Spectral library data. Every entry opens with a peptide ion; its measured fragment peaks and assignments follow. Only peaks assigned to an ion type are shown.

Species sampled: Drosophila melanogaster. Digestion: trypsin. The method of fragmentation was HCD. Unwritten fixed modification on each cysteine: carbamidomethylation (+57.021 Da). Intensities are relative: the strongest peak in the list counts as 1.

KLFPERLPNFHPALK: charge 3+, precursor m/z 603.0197
101.108/0.07 a1
110.072/0.30 immonium H
120.082/0.30 immonium F
129.103/1.00 y1-H2O
130.087/0.14 y1-NH3
147.113/0.23 y1
224.177/0.06 b2-H2O
225.160/0.06 b2-NH3
242.187/0.11 b2
260.198/0.11 y2
282.182/0.08 internal-PAL
299.172/0.06 b5-H2O 2+
428.288/0.44 y4
709.901/0.19 y12 2+
839.977/0.09 y14 2+
840.480/0.11 y14 2+ isotope
1242.699/0.06 b10
Reliability: 99%

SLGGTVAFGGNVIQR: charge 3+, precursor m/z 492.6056
101.072/0.06 immonium Q
120.082/1.00 immonium F
143.118/0.05 internal-LG-CO
171.113/0.10 internal-LG
173.129/0.55 a2
175.120/0.20 y1
186.125/0.05 internal-NV-CO
201.124/0.17 b2
214.120/0.13 internal-NV
228.135/0.05 internal-LGG
286.152/0.05 y2-NH3
297.157/0.06 b4-H2O
303.179/0.18 y2
398.207/0.06 b5-H2O
416.263/0.35 y3
497.275/0.09 b6-H2O
515.330/0.11 y4
568.311/0.07 b7-H2O
629.376/0.07 y5
686.398/0.13 y6
726.391/0.11 y7-NH3
743.420/0.51 y7
873.458/0.05 y8-NH3
890.488/0.23 y8
961.525/0.11 y9
Reliability: 99%

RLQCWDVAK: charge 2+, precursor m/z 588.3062
101.108/0.03 immonium K
129.103/0.47 y1-H2O
130.087/0.35 y1-NH3
143.118/0.06 internal-VA-CO
147.113/0.56 y1
159.092/0.09 immonium W
171.113/0.07 internal-VA
200.140/0.11 y2-H2O
201.124/0.06 y2-NH3
218.151/0.44 y2
302.115/0.05 internal-WD
317.219/0.18 y3
398.253/0.10 b3
462.146/0.04 internal-CWD
558.284/0.15 b4
716.370/0.04 a5
744.360/0.06 b5
842.365/0.11 b6-NH3
859.392/1.00 b6
958.459/0.28 b7
1001.503/0.15 a8
1029.498/0.23 b8
Reliability: 99%

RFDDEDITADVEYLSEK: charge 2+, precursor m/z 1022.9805
120.081/0.38 immonium F
129.103/1.00 y1-H2O
130.087/0.19 y1-NH3
136.076/0.55 immonium Y
147.114/0.39 y1
258.146/0.27 y2-H2O
276.156/0.14 y2
363.190/0.45 y3
419.205/0.12 b3
476.272/0.16 y4
534.232/0.23 b4
639.338/0.19 y5
768.379/0.11 y6
778.302/0.27 b6
867.447/0.19 y7
891.388/0.19 b7
1178.501/0.54 b10
1277.575/0.15 b11
1406.614/0.33 b12
1569.668/0.13 b13
Reliability: 99%